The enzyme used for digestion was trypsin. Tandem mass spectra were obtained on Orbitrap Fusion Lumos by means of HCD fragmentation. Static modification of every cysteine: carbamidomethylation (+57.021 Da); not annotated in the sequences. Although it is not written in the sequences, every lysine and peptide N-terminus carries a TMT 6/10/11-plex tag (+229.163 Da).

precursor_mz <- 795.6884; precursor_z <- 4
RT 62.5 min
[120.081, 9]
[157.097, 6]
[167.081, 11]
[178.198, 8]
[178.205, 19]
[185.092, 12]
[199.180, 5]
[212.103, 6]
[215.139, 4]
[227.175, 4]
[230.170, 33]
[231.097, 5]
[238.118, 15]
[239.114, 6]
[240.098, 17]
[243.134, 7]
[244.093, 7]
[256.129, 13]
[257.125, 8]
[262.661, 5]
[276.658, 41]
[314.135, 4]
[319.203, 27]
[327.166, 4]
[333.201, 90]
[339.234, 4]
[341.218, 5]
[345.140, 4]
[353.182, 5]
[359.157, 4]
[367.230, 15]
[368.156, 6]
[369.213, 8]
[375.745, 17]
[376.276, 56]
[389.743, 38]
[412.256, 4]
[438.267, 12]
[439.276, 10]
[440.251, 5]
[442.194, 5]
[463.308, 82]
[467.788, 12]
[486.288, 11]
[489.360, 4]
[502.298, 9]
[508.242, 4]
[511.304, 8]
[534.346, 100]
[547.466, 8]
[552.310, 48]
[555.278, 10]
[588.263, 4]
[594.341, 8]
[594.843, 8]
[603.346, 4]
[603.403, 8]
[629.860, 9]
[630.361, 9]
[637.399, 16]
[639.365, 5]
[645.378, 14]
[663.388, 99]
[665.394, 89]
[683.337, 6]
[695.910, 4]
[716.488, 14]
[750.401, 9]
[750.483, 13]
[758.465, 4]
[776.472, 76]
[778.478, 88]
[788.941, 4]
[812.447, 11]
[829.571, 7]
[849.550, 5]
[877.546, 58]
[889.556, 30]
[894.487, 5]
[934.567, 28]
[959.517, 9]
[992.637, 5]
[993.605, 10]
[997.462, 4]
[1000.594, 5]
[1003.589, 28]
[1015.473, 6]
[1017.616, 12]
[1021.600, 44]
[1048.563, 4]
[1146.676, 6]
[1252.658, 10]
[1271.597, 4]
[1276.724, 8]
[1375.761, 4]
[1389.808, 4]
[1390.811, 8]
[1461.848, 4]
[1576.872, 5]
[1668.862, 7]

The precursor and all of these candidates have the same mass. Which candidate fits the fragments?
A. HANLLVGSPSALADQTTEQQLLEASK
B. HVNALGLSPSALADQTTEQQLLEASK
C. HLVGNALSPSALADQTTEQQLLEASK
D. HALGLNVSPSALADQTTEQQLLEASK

Choose A, HANLLVGSPSALADQTTEQQLLEASK.

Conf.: almost certain, 99%
Interpreted peaks: int. VG at 157.097; int. SP-18 at 167.081; int. SP at 185.092; int. LL-28 at 199.180; int. LE-28 at 215.139; int. LL at 227.175; tag ion at 230.170; int. TE at 231.097; int. PSA-18 at 238.118; int. LE at 243.134; int. DQ at 244.093; int. PSA at 256.129; int. QQ at 257.125; b_3^2 at 276.658; b_4^2 at 333.201; a_1 at 339.234; int. NLL at 341.218; int. DQT at 345.140; int. TEQ at 359.157; b_1 at 367.230; int. PSAL at 369.213; y_1 at 376.276; b_5^2 at 389.743; int. ANLL at 412.256; b_2 at 438.267; b_6^2 at 439.276; int. PSALA at 440.251; y_2 at 463.308; b_7^2 at 467.788; b_8-18^2 at 502.298; b_8^2 at 511.304; y_3 at 534.346; b_3 at 552.310; int. PSALAD at 555.278; b_10-18^2 at 594.341; b_10-18^2 M+1 at 594.843; b_10^2 at 603.346; b_11-18^2 at 629.860; b_11-18^2 M+1 at 630.361; a_4 at 637.399; y_4-18 at 645.378; y_4 at 663.388; b_4 at 665.394; a_5 at 750.483; y_5-18 at 758.465; y_5 at 776.472; b_5 at 778.478; a_6 at 849.550; b_6 at 877.546; y_6 at 889.556; b_16-17^2 at 894.487; b_7 at 934.567; a_8 at 993.605; y_7-17 at 1000.594; b_8-18 at 1003.589; y_7 at 1017.616; b_8 at 1021.600; b_11 at 1276.724; y_10 at 1375.761; b_12 at 1389.808